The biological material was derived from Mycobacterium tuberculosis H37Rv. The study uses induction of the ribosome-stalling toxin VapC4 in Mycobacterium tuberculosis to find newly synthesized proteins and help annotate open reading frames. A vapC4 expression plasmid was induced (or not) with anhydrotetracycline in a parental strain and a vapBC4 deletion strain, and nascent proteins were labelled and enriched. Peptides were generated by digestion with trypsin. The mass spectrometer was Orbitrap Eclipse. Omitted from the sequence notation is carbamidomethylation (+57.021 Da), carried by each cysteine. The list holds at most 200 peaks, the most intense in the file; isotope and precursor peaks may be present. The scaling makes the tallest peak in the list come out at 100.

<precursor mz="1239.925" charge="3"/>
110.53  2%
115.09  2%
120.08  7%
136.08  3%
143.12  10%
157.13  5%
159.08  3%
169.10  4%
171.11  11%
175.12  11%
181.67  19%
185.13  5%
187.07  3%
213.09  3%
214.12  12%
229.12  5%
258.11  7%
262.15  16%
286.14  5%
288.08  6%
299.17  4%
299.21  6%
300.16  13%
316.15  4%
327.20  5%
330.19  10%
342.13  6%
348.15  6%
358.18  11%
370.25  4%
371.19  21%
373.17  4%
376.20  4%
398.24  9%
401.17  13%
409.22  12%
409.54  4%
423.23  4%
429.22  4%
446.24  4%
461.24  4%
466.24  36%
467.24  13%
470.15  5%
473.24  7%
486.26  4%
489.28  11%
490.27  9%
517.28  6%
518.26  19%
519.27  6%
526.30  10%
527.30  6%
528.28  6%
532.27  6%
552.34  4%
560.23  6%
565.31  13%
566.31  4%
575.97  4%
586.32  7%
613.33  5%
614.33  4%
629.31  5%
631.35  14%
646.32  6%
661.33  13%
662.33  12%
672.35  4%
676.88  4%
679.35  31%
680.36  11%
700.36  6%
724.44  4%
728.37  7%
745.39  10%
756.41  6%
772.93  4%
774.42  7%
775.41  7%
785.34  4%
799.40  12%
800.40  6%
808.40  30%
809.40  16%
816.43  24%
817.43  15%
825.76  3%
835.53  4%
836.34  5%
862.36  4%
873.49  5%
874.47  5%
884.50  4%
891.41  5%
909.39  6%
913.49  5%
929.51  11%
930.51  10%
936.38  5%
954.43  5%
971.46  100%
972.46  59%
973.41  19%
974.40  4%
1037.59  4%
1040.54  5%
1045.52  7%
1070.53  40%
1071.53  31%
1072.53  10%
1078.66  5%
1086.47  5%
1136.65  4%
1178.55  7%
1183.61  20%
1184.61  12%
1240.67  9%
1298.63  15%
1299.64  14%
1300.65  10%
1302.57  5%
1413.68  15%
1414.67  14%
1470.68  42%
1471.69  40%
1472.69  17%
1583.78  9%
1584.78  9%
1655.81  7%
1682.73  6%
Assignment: AVEAFLNALQNEDFDTVDAALGDDLVYENVGFSR
How sure: 0.99
Other candidates: -
Modifications: none
Monoisotopic mass: 3716.7482 Da
Protein: Epoxide hydrolase EphG (ephG, O33283)
Organism: Mycobacterium tuberculosis
Observed mass: 3716.753 Da
Residues whose order the peaks leave open: A1-V2, Q10-A20
Matched peaks:
120.08: F immonium
136.08: Y immonium
143.12: a2
157.13: internal-AL-CO
159.08: internal-DA-CO
171.11: b2
175.12: y1
185.13: internal-AL
187.07: internal-DA
229.12: internal-VE
258.11: internal-DAA
262.15: y2
286.14: internal-VDA
288.08: internal-GDD
299.17: internal-LNA
300.16: b3
316.15: internal-DTV
348.15: internal-EAF
371.19: b4
401.17: internal-LGDD
409.22: y3
446.24: internal-AFLN
461.24: internal-EAFL
466.24: y4
467.24: y4 isotope
518.26: b5
519.27: b5 isotope
565.31: y5
566.31: y5 isotope
631.35: b6
679.35: y6
680.36: y6 isotope
728.37: b7-NH3
745.39: b7
799.40: b8-NH3
800.40: b8-NH3 isotope
808.40: y7
809.40: y7 isotope
816.43: b8
817.43: b8 isotope
929.51: b9
954.43: y8-NH3
971.46: y8
972.46: y8 isotope
1040.54: b10-NH3
1070.53: y9
1071.53: y9 isotope
1072.53: y9 2nd isotope
1183.61: y10
1184.61: y10 isotope
1298.63: y11
1299.64: y11 isotope
1300.65: y11 2nd isotope
1413.68: y12
1414.67: y12 isotope
1470.68: y13
1471.69: y13 isotope
1472.69: y13 2nd isotope
1583.78: y14
1584.78: y14 isotope
Looks chimeric with: AAALAQPVILEPIM[Oxidation]AVEVTTPEDYMGDVIGDLNSR [z=3] - b3 214.12, b4 327.20, y3 376.20, b5 398.24, y4 489.28, b6 526.30, y6 661.33, y7 774.42